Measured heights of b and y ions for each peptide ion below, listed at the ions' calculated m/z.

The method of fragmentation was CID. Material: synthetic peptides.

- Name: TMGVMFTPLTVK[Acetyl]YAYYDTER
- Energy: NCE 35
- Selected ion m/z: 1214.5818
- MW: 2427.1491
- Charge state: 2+
389.185 = 1 (b4+), 405.209 = 3 (y3+), 520.226 = 6 (b5+), 667.294 = 3 (b6+),
674.854 = 1 (b12++), 683.299 = 9 (y5+), 725.846 = 1 (y11++), 768.342 = 5 (b7+),
791.904 = 1 (b14++), 830.914 = 3 (y13++), 846.363 = 14 (y6+), 865.395 = 1 (b8+),
873.436 = 3 (b15++), 881.438 = 5 (y14++), 917.400 = 16 (y7+), 954.967 = 2 (b16++),
978.479 = 3 (b9+), 1012.481 = 2 (b17++), 1020.493 = 5 (y16++), 1063.005 = 2 (b18++),
1070.027 = 3 (y17++), 1079.526 = 22 (b10+), 1080.463 = 23 (y8+), 1098.538 = 6 (y18++),
1127.526 = 2 (b19++), 1164.058 = 3 (y19++), 1178.595 = 8 (b11+), 1250.569 = 37 (y9+),
1348.700 = 6 (b12+), 1349.637 = 13 (y10+), 1450.685 = 14 (y11+), 1511.764 = 4 (b13+),
1563.769 = 2 (y12+), 1582.801 = 4 (b14+), 1660.822 = 100 (y13+), 1745.864 = 6 (b15+),
1761.869 = 23 (y14+), 1908.927 = 11 (b16+)

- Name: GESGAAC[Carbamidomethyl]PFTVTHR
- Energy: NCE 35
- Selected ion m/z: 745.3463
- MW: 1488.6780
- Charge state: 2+
274.103 = 1 (b3+), 312.178 = 3 (y2+), 402.162 = 3 (b5+), 413.226 = 21 (y3+),
429.235 = 3 (y7++), 473.199 = 6 (b6+), 509.250 = 7 (y8++), 512.294 = 11 (y4+),
544.769 = 8 (y9++), 580.287 = 5 (y10++), 608.798 = 7 (y11++), 613.342 = 11 (y5+),
633.230 = 14 (b7+), 652.314 = 33 (y12++), 716.836 = 3 (y13++), 760.410 = 3 (y6+),
857.463 = 100 (y7+), 877.351 = 3 (b9+), 978.399 = 3 (b10+), 1017.493 = 47 (y8+),
1077.467 = 7 (b11+), 1088.531 = 24 (y9+), 1159.568 = 2 (y10+), 1178.515 = 2 (b12+),
1315.574 = 3 (b13+)

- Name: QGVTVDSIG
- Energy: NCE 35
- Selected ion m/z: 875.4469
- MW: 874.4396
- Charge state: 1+
285.156 = 4 (b3+), 386.203 = 6 (b4+), 485.272 = 13 (b5+), 490.251 = 5 (y5+),
591.298 = 10 (y6+), 600.299 = 39 (b6+), 687.331 = 13 (b7+), 690.367 = 3 (y7+),
747.388 = 10 (y8+), 800.415 = 100 (b8+)

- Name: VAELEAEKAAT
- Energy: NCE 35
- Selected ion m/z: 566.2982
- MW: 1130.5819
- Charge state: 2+
191.103 = 4 (y2+), 300.155 = 8 (b3+), 390.235 = 12 (y4+), 413.239 = 12 (b4+),
435.732 = 4 (b8++), 471.251 = 54 (b9++), 481.245 = 4 (y9++), 506.769 = 100 (b10++),
519.277 = 12 (y5+), 542.282 = 21 (b5+), 590.314 = 25 (y6+), 613.319 = 12 (b6+),
719.357 = 21 (y7+), 742.362 = 17 (b7+), 832.441 = 12 (y8+), 870.457 = 12 (b8+),
941.494 = 50 (b9+), 961.484 = 8 (y9+), 1012.531 = 71 (b10+)

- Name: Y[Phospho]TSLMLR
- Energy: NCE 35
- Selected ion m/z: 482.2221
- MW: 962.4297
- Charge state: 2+
175.119 = 17 (y1+), 288.203 = 46 (y2+), 310.183 = 4 (y5++), 345.085 = 49 (b2+),
360.707 = 3 (y6++), 419.243 = 56 (y3+), 432.117 = 24 (b3+), 532.328 = 20 (y4+),
545.201 = 14 (b4+), 619.360 = 100 (y5+), 676.241 = 25 (b5+), 720.407 = 4 (y6+),
789.325 = 21 (b6+)

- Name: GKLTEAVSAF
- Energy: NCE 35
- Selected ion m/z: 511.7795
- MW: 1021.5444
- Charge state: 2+
166.086 = 30 (y1+), 186.124 = 2 (b2+), 237.123 = 7 (y2+), 299.208 = 2 (b3+),
324.155 = 48 (y3+), 393.721 = 2 (b8++), 400.255 = 7 (b4+), 423.224 = 8 (y4+),
429.240 = 12 (b9++), 483.269 = 8 (y9++), 494.261 = 25 (y5+), 529.298 = 10 (b5+),
600.335 = 9 (b6+), 623.304 = 5 (y6+), 699.404 = 100 (b7+), 724.351 = 3 (y7+),
786.436 = 10 (b8+), 837.435 = 4 (y8+), 857.473 = 39 (b9+)

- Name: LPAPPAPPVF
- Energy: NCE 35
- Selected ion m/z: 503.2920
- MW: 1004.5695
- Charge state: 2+
166.086 = 25 (y1+), 211.144 = 17 (b2+), 724.403 = 17 (y7+), 795.440 = 100 (y8+),
840.498 = 75 (b9+), 892.493 = 58 (y9+)

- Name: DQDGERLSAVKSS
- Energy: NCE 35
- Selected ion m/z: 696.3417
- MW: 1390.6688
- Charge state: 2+
244.093 = 2 (b2+), 321.177 = 13 (y3+), 359.120 = 2 (b3+), 420.245 = 4 (y4+),
486.723 = 3 (b9++), 491.282 = 2 (y5+), 517.285 = 25 (y10++), 536.257 = 2 (b10++),
545.184 = 1 (b5+), 574.799 = 4 (y11++), 578.314 = 4 (y6+), 600.304 = 5 (b11++),
638.828 = 51 (y12++), 643.820 = 48 (b12++), 701.285 = 3 (b6+), 814.369 = 6 (b7+),
847.500 = 5 (y8+), 901.401 = 8 (b8+), 972.438 = 24 (b9+), 1033.564 = 6 (y10+),
1071.506 = 100 (b10+), 1148.591 = 3 (y11+), 1199.601 = 7 (b11+)

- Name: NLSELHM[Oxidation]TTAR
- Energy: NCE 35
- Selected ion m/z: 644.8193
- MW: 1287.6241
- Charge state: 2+
228.134 = 14 (b2+), 246.156 = 4 (y2+), 298.147 = 4 (y5++), 315.166 = 5 (b3+),
347.204 = 4 (y3+), 366.677 = 5 (y6++), 423.219 = 7 (y7++), 444.209 = 12 (b4+),
448.251 = 16 (y4+), 471.721 = 3 (b8++), 487.740 = 4 (y8++), 522.245 = 16 (b9++),
531.256 = 100 (y9++), 557.293 = 14 (b5+), 587.798 = 42 (y10++), 595.287 = 51 (y5+),
694.352 = 19 (b6+), 732.346 = 76 (y6+), 841.387 = 8 (b7+), 845.430 = 61 (y7+),
942.435 = 4 (b8+), 974.472 = 26 (y8+), 1043.483 = 5 (b9+), 1061.504 = 36 (y9+),
1114.520 = 5 (b10+)

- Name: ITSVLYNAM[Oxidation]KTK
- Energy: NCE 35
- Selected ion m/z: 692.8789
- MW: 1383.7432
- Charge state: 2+
215.139 = 5 (b2+), 248.160 = 8 (y2+), 302.171 = 3 (b3+), 376.255 = 5 (y3+),
401.239 = 16 (b4+), 436.221 = 1 (y7++), 492.763 = 8 (y8++), 514.324 = 9 (b5+),
523.291 = 7 (y4+), 542.297 = 18 (y9++), 569.302 = 2 (b10++), 585.813 = 91 (y10++),
594.328 = 16 (y5+), 619.826 = 2 (b11++), 636.337 = 34 (y11++), 677.387 = 7 (b6+),
708.371 = 31 (y6+), 791.430 = 1 (b7+), 862.467 = 3 (b8+), 871.434 = 100 (y7+),
984.518 = 66 (y8+), 1009.502 = 2 (b9+), 1083.587 = 13 (y9+), 1137.597 = 7 (b10+),
1170.619 = 27 (y10+), 1238.645 = 16 (b11+), 1271.666 = 1 (y11+)

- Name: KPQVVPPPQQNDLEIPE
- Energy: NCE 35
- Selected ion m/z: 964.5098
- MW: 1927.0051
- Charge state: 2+
358.197 = 3 (y3+), 453.282 = 4 (b4+), 552.350 = 63 (b5+), 649.403 = 3 (b6+),
746.456 = 1 (b7+), 785.915 = 12 (b14++), 829.394 = 5 (y7+), 842.457 = 100 (b15++),
890.983 = 6 (b16++), 1099.626 = 2 (b10+), 1213.669 = 1 (b11+), 1279.616 = 1 (y11+),
1328.696 = 2 (b12+), 1376.669 = 26 (y12+), 1441.780 = 2 (b13+), 1570.822 = 7 (b14+),
1683.906 = 31 (b15+)

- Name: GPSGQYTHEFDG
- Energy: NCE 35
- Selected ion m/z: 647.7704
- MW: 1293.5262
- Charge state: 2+
191.066 = 2 (y2+), 242.114 = 4 (b3+), 299.135 = 2 (b4+), 338.135 = 4 (y3+),
427.194 = 5 (b5+), 467.177 = 2 (y4+), 479.207 = 8 (b9++), 498.707 = 1 (y8++),
552.741 = 29 (b10++), 570.733 = 2 (y10++), 590.257 = 4 (b6+), 604.236 = 13 (y5+),
610.254 = 100 (b11++), 619.260 = 8 (y11++), 691.305 = 2 (b7+), 705.284 = 13 (y6+),
828.363 = 10 (b8+), 868.347 = 18 (y7+), 957.406 = 12 (b9+), 996.406 = 2 (y8+),
1053.427 = 10 (y9+), 1104.474 = 12 (b10+), 1140.459 = 8 (y10+)

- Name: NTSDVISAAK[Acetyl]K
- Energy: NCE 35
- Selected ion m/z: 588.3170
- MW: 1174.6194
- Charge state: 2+
216.098 = 27 (b2+), 303.130 = 3 (b3+), 317.218 = 13 (y2+), 388.255 = 24 (y3+),
418.157 = 13 (b4+), 459.293 = 34 (y4+), 480.772 = 7 (y9++), 517.225 = 43 (b5+),
531.295 = 7 (y10++), 546.325 = 91 (y5+), 630.309 = 36 (b6+), 659.409 = 92 (y6+),
717.341 = 16 (b7+), 758.477 = 24 (y7+), 788.378 = 8 (b8+), 859.416 = 8 (b9+),
873.504 = 35 (y8+), 960.536 = 100 (y9+), 1029.521 = 29 (b10+)

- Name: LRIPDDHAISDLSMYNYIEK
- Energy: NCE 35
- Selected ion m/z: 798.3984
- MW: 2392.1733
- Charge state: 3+
240.668 = 1 (b4++), 270.192 = 4 (b2+), 276.155 = 7 (y2+), 276.655 = 1 (y4++),
298.182 = 3 (b5++), 333.676 = 2 (y5++), 355.695 = 3 (b6++), 383.277 = 8 (b3+),
389.239 = 7 (y3+), 415.208 = 7 (y6++), 424.225 = 41 (b7++), 459.743 = 68 (b8++),
516.285 = 38 (b9++), 524.244 = 9 (y8++), 552.303 = 10 (y4+), 559.801 = 17 (b10++),
580.786 = 3 (y9++), 595.356 = 35 (b5+), 617.315 = 100 (b11++), 638.300 = 1 (y10++),
666.346 = 26 (y5+), 673.857 = 43 (b12++), 681.816 = 7 (y11++), 710.383 = 32 (b6+),
717.373 = 55 (b13++), 738.358 = 6 (y12++), 773.877 = 28 (y13++), 782.893 = 26 (b14++),
829.409 = 46 (y6+), 842.406 = 8 (y14++), 847.442 = 12 (b7+), 864.425 = 27 (b15++),
899.919 = 39 (y15++), 918.479 = 13 (b8+), 921.446 = 21 (b16++), 957.433 = 8 (y16++),
960.450 = 36 (y7+), 1002.978 = 16 (b17++), 1005.959 = 5 (y17++), 1031.563 = 11 (b9+),
1047.482 = 69 (y8+), 1059.520 = 20 (b18++), 1062.501 = 8 (y18++), 1118.595 = 3 (b10+),
1124.041 = 11 (b19++), 1140.552 = 3 (y19++), 1160.566 = 28 (y9+), 1233.622 = 4 (b11+),
1275.593 = 12 (y10+), 1362.625 = 30 (y11+), 1475.709 = 11 (y12+), 1546.746 = 3 (y13+)